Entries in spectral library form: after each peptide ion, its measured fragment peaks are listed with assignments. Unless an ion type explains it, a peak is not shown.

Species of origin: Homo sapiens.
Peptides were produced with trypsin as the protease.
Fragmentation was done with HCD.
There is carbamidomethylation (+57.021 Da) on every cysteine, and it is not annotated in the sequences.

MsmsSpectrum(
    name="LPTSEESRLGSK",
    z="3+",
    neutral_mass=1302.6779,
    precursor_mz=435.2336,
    ms2=[
    (102.055,95,"imm. E"),
    (129.102,463,"y1-H2O"),
    (130.086,177,"y1-NH3"),
    (147.113,242,"y1"),
    (161.093,95,"int. TS-CO"),
    (171.076,38,"int. TS-H2O"),
    (171.113,274,"int. LG"),
    (183.149,155,"a2"),
    (189.087,140,"int. TS"),
    (199.108,217,"int. PT"),
    (211.144,83,"b2"),
    (217.082,60,"int. SE"),
    (291.166,62,"y3"),
    (324.195,175,"y6++"),
    (397.539,999,"y11+++"),
    (453.239,90,"y8++"),
    (487.752,77,"y9-H2O++"),
    (496.753,510,"y9++"),
    (538.275,115,"y10-H2O++"),
    (547.277,805,"y10++"),
    (586.802,113,"y11-H2O++"),
    (595.805,589,"y11++"),
    (647.384,154,"y6"),
    (776.425,201,"y7"),
    (905.470,213,"y8"),
    (992.501,324,"y9"),
    (1093.551,178,"y10")
]
)
Chance of being right: 0.99